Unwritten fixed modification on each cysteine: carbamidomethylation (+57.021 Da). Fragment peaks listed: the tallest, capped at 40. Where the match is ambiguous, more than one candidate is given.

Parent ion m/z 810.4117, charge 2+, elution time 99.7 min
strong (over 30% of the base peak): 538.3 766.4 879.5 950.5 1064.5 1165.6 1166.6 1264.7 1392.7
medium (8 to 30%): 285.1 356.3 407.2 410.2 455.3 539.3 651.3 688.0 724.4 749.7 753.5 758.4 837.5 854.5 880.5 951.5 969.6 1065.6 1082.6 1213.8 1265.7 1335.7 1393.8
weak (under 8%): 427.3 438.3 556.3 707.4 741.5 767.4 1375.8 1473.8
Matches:
- NIGAVTNALDLMMEK (high)
PTMs: none
Theoretical neutral mass: 1618.8059 Da
Precursor mass error: +1.8 ppm
Residues whose order the peaks leave open: M13-E14
What each peak is: b(3) at 285.1, b(4) at 356.3, y(3) at 407.2, a(5) at 427.3, b(5)-NH3 at 438.3, b(5) at 455.3, y(4) at 538.3, b(6) at 556.3, y(5) at 651.3, y(13)-H2O++ at 688.0, b(8)-NH3 at 724.4, b(8) at 741.5, y(14)++ at 753.5, y(6) at 766.4, y(6) isotope at 767.4, b(9)-NH3 at 837.5, b(9) at 854.5, y(7) at 879.5, y(7) isotope at 880.5, y(8) at 950.5, b(10) at 969.6, y(9) at 1064.5, y(9) isotope at 1065.6, b(11) at 1082.6, y(10) at 1165.6, y(10) isotope at 1166.6, b(12) at 1213.8, y(11) at 1264.7, y(11) isotope at 1265.7, y(12) at 1335.7, y(13)-NH3 at 1375.8, y(13) at 1392.7, y(13) isotope at 1393.8, b(14) at 1473.8

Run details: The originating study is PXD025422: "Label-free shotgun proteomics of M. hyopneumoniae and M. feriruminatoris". Species in the dataset: Mesomycoplasma hyopneumoniae 232 and Mycoplasma feriruminatoris. Recorded for this sample: strain: 232; material: cells; medium: Hayflick medium without glucose with 0.5% sodium pyruvate; time: 48 h growth. Enzyme used for proteolysis: trypsin. MS2 spectra: CID, acquired on LTQ Orbitrap Velos. Expect fragment mass errors of up to 0.5 m/z.